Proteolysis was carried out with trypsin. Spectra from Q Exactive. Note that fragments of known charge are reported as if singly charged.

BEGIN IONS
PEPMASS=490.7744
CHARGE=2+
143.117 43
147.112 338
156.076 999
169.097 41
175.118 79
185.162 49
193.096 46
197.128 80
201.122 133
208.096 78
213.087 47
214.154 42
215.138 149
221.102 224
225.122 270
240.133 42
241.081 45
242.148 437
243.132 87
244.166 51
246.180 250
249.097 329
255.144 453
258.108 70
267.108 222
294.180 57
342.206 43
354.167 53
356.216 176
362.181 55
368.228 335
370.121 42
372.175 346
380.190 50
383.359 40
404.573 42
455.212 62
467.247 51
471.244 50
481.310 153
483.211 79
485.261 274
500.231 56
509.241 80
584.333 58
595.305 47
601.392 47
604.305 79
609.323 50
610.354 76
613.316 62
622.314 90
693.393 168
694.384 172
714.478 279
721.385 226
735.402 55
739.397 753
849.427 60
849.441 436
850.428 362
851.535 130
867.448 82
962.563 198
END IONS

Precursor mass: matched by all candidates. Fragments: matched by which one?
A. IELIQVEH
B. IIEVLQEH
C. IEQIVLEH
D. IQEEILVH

Select D (IQEEILVH).

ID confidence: 99%
Labelled peaks:
156.076	y1
214.154	a2
215.138	int. EI-28
225.122	b2-17
242.148	b2
243.132	int. EI
255.144	y2
258.108	int. QE
354.167	b3-17
356.216	int. EIL
368.228	y3
372.175	int. EEI
481.310	y4
483.211	b4-17
485.261	int. EEIL
500.231	b4
595.305	b5-18
610.354	y5
613.316	b5
721.385	y6-18
739.397	y6
849.441	y7-18
850.428	y7-17
867.448	y7